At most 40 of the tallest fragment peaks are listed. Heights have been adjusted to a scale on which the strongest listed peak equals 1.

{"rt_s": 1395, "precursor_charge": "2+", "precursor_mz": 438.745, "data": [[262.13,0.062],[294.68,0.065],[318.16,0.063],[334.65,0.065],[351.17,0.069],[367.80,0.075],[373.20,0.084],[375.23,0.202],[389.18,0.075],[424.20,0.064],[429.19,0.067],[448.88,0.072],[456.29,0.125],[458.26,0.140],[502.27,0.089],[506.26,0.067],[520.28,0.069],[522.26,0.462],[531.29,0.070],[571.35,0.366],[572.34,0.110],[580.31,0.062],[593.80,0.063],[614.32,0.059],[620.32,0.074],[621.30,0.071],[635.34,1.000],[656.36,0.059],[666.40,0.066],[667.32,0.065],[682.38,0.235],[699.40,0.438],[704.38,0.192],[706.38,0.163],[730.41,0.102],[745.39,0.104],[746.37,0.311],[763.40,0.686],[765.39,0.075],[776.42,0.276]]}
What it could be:
1. IQIM[+15.9949]IDK	95%
Modifications: oxidation on M4
Formula: C38H69N9O12S
Intensity explained: 57%
Bonds covered: 4 of 6
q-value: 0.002
Measured neutral mass: 875.475 Da
Order not fixed by the main ion series: I5-K7
Ions assigned: 375.23: y3 | 522.26: y4 | 635.34: y5 | 763.40: y6 | 502.27: b4 | 571.35: y5-CH4SO | 699.40: y6-CH4SO | 745.39: y6-H2O | 746.37: y6-NH3 | 373.20: y6-H2O^2+

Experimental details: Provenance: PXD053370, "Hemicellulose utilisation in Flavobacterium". The sample is from Flavobacterium sp. F52. For digestion, trypsin was used. The instrument in this experiment was Orbitrap Fusion.